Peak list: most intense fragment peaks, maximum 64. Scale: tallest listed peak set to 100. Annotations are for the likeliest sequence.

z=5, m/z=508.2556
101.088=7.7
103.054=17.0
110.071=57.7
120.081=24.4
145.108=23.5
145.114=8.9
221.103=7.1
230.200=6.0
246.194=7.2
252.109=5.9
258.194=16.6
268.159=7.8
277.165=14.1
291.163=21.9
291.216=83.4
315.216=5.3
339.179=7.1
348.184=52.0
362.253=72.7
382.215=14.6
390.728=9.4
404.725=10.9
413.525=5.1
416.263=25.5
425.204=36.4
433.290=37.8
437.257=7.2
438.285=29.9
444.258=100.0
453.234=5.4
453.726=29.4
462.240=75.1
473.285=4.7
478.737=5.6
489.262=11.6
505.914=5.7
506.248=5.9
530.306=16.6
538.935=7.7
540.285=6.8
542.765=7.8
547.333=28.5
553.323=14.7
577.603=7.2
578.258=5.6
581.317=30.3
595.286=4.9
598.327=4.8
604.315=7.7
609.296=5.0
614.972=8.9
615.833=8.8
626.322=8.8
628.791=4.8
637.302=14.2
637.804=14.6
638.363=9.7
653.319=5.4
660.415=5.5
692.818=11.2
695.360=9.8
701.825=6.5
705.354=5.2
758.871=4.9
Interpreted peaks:
- b3, 444.26
- y1, 291.22
- b7 2+, 462.24
- y2, 362.25
- immonium H, 110.07
- b5 2+, 348.18
- y3, 433.29
- b4, 581.32
- b7-NH3 2+, 453.73
- y4, 547.33
- a3, 416.26
- immonium F, 120.08
- whole tag, 145.11
- b4 2+, 291.16
- y4-NH3, 530.31
- b1, 258.19
- a4, 553.32
- y10 2+ iso1, 637.80
- y10 2+, 637.30
- y11-H2O 2+, 692.82
- b6 2+, 404.73
- b5, 695.36
- y8-H2O 2+, 542.77
- b5-H2O 2+, 339.18
- y11 2+, 701.83
- a1, 230.20
- internal-HN, 252.11
- y5, 660.42
- b7-H2O 2+, 453.23
- b2, 315.22
- y10-NH3 2+, 628.79
Peptide candidates:
* (+144.10)-LGEHNIDVLEGNEQFINAAK(+144.10), carrying a calcium ion in place of two protons (+37.947 Da) at an undetermined site: 90%

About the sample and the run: The sample originates from Homo sapiens. The sample: material: brain vessel tissue; groups in itraq mix: control and three intracranial aneurysm subgroups (pooled). The proteins had been digested by trypsin. For these measurements the instrument was LTQ Orbitrap and fragmentation was done by HCD.